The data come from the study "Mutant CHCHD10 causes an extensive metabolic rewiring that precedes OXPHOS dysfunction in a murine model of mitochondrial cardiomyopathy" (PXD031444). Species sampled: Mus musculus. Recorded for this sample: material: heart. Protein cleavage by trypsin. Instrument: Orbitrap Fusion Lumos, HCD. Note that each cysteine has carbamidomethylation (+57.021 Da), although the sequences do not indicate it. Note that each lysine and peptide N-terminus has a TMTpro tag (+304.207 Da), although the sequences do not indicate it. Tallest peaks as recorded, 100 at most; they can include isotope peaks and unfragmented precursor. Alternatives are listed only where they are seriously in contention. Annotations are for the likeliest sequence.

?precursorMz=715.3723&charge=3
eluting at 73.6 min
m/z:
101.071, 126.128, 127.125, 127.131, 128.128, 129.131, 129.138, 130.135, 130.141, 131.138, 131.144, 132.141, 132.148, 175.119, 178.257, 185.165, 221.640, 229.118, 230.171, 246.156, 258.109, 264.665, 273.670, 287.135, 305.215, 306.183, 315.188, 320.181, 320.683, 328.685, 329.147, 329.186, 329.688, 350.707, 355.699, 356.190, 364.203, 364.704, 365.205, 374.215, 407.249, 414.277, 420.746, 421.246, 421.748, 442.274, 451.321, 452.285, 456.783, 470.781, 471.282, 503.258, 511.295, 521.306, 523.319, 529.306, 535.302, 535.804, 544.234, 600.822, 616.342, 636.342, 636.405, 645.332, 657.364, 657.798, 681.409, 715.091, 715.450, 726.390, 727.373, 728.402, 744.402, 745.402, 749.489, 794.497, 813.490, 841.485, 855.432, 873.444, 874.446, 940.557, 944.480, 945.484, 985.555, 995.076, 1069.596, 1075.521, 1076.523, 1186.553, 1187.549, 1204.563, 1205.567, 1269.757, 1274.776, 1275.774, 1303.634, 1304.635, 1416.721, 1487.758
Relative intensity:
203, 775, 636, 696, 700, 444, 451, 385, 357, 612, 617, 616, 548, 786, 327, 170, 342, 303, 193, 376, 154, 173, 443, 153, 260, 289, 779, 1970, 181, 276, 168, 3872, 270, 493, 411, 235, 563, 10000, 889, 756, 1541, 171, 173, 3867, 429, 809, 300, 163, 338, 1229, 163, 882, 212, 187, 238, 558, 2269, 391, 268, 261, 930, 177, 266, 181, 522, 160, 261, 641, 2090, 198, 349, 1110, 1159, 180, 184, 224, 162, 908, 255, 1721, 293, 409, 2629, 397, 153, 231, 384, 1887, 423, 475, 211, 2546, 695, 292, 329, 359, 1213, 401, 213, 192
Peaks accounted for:
101.071	imm(Q)
126.128	reporter ion
127.125	reporter ion
127.131	reporter ion
128.128	reporter ion
129.131	reporter ion
129.138	reporter ion
130.135	reporter ion
130.141	reporter ion
131.138	reporter ion
131.144	reporter ion
132.141	reporter ion
132.148	reporter ion
175.119	y(1)+
221.640	b(1)++
229.118	int. VE
246.156	y(2)+
258.109	int. EQ
287.135	int. SQA
305.215	cleaved tag
320.181	b(3)-H2O++
320.683	b(3)-H2O++ isotope
329.147	int. AEQ
329.186	b(3)++
329.688	b(3)++ isotope
355.699	b(4)-H2O++
356.190	b(4)-NH3++
364.704	b(4)++
365.205	b(4)++ isotope
374.215	y(3)+
414.277	a(1)+
421.246	b(5)++
421.748	b(5)++ isotope
442.274	b(1)+
470.781	b(6)++
471.282	b(6)++ isotope
503.258	y(4)+
511.295	b(2)-H2O+
529.306	b(2)+
535.302	b(7)++
535.804	b(7)++ isotope
600.822	b(8)++
616.342	y(5)+
636.342	b(9)++
657.364	b(3)+
726.390	y(6)-H2O+
727.373	y(6)-NH3+
728.402	b(4)+
744.402	y(6)+
745.402	y(6)+ isotope
813.490	a(5)+
841.485	b(5)+
855.432	y(7)-H2O+
873.444	y(7)+
874.446	y(7)+ isotope
940.557	b(6)+
944.480	y(8)+
945.484	y(8)+ isotope
1069.596	b(7)+
1075.521	y(9)+
1076.523	y(9)+ isotope
1186.553	y(10)-H2O+
1187.549	y(10)-H2O+ isotope
1204.563	y(10)+
1205.567	y(10)+ isotope
1303.634	y(11)+
1304.635	y(11)+ isotope
1416.721	y(12)+
1487.758	y(13)+
Interpretation: HSQALVEMAEQLEQAR
Confidence in the match: 99%
Mods: only the fixed ones | Formula: C84[13C]7H151N25[15N]2O30S | Intensity explained: 83% | Backbone bonds with an ion: 15 of 15 | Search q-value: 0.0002 | Neutral mass: 2143.095 Da